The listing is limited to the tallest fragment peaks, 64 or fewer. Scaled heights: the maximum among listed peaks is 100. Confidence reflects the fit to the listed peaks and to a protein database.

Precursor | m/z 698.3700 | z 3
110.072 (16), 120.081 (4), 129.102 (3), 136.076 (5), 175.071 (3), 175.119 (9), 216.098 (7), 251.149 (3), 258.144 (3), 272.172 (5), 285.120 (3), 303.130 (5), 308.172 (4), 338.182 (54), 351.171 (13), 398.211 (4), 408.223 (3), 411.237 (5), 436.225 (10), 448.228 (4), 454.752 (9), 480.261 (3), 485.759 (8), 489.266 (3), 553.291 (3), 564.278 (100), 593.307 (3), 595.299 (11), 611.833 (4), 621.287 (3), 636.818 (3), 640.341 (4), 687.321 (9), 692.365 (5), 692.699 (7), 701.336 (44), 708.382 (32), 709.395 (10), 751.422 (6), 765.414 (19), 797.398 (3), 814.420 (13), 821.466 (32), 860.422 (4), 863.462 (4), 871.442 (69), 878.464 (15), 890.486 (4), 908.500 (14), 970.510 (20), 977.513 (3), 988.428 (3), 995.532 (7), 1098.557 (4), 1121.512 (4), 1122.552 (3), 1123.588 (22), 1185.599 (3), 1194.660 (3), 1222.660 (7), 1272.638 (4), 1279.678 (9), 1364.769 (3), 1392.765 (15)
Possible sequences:
- RQYFLLSSQVGLHPEYR (confidence 99%)
Modified residues: none | Calculated mass: 2092.0854 Da | Mass error: +1.3 ppm | Bond coverage: 13 of 16 | Organism: Homo sapiens
Explained peaks:
110.072  Imm-H
120.081  Imm-F
136.076  Imm-Y
175.071  internal-SS
175.119  y1
216.098  internal-SQ
251.149  internal-LH
285.120  internal-SSQ-H2O
303.130  internal-SSQ
308.172  internal-GLH
338.182  y2
351.171  y5++
411.237  b6++
436.225  y7++
448.228  b3
454.752  b7++
485.759  y8++
489.266  b8-H2O++
553.291  b9-H2O++
564.278  y4
593.307  y10++
595.299  b4
611.833  b10++
636.818  y11++
640.341  b11++
692.365  parent-H2O+++
692.699  parent-NH3+++
701.336  y5
708.382  b5
765.414  b13++
797.398  y6-NH3
814.420  y6
821.466  b6
871.442  y7
878.464  b15++
890.486  b7-H2O
908.500  b7
970.510  y8
977.513  b8-H2O
995.532  b8
1123.588  b9
1185.599  y10
1194.660  a10
1222.660  b10
1272.638  y11
1279.678  b11
1364.769  a12
1392.765  b12

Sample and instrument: Sample from Homo sapiens. The peptide ions were fragmented by HCD.